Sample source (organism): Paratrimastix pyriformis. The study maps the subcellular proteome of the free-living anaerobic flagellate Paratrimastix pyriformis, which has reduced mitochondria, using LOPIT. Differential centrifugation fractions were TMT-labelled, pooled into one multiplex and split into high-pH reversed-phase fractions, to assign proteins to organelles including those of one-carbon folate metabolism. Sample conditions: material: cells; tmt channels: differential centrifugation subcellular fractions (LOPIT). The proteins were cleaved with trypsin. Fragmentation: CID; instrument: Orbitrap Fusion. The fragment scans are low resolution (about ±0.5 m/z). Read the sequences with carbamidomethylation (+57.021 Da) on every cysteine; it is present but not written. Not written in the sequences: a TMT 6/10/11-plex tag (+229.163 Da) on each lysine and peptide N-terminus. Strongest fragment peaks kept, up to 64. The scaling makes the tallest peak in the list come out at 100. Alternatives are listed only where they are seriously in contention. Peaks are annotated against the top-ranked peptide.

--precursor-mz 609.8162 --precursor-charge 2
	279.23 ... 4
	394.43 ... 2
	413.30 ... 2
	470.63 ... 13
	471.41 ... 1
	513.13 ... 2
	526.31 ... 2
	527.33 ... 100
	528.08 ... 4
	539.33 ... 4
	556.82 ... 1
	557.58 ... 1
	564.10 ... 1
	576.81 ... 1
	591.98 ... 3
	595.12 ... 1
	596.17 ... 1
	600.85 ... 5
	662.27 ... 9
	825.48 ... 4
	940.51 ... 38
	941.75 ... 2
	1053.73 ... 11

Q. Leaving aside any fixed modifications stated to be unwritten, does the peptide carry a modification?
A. None to report.

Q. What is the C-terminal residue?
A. Phenylalanine, F.

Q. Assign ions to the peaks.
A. 279.23 [y2 +LF] | 662.27 [b4] | 825.48 [b5 +Y] | 940.51 [b6 +D] | 1053.73 [b7 +L] | 539.33 [y4-18] | 600.85 [precursor-18(2+)]

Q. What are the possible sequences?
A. VDFAYDLF (0.99)